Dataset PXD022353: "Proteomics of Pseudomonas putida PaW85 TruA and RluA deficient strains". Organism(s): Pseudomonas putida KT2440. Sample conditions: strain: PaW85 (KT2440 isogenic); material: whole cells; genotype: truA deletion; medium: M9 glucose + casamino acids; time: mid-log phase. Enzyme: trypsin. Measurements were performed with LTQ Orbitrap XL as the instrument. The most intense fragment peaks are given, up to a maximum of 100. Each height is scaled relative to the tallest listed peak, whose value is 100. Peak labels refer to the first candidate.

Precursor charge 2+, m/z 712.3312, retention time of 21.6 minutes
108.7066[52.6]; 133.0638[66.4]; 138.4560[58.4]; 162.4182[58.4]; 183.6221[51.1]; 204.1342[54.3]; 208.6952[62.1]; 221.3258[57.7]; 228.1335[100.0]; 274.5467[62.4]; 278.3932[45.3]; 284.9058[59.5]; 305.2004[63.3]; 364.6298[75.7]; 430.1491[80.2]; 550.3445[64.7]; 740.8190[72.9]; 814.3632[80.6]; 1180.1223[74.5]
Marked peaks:
228.1335 b2
814.3632 y8
204.1342 y2
Interpretation: VQASSHAESGHEGK 0.60; other 0.40